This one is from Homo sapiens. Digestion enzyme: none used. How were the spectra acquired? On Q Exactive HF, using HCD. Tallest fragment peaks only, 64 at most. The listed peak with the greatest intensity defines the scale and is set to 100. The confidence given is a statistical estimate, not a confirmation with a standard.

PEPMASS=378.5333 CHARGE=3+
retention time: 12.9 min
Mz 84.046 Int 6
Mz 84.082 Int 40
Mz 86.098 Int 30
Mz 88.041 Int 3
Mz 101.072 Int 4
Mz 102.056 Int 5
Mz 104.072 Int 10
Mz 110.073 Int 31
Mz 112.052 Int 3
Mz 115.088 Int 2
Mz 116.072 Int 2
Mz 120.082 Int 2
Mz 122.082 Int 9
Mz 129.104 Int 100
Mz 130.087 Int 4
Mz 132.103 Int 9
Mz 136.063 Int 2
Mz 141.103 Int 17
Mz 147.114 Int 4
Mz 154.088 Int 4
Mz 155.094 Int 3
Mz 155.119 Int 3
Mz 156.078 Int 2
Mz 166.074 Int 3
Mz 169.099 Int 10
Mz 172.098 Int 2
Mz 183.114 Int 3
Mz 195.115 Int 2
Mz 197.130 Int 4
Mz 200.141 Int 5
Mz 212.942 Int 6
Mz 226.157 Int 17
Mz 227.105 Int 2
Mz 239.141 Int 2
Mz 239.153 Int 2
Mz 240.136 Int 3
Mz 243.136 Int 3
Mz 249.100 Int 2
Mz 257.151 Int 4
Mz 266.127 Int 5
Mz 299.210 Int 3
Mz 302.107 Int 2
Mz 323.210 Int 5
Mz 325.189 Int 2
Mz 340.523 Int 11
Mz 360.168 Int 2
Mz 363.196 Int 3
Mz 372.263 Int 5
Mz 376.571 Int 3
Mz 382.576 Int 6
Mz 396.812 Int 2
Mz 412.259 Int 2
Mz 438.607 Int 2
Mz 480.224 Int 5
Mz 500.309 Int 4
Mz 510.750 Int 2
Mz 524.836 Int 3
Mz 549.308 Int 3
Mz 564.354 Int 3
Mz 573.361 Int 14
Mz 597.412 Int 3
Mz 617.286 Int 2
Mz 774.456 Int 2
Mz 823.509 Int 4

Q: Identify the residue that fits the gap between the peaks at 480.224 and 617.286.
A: With a residue mass of 137.059, histidine (H) matches the gap of 137.062.

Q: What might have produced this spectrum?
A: HQVDHQKEL (98%)

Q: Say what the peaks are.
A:
m/z 84.046: immonium E-H2O
m/z 84.082: immonium K-NH3
m/z 86.098: immonium L/I
m/z 88.041: immonium D
m/z 101.072: immonium Q
m/z 102.056: immonium E
m/z 110.073: immonium H
m/z 132.103: y1
m/z 243.136: y2-H2O
m/z 249.100: b2-NH3
m/z 266.127: b2
m/z 480.224: b4
m/z 617.286: b5

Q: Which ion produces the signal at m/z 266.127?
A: mz=266.127; ion=b2; description=the first 2 residues (HQ), charge 1+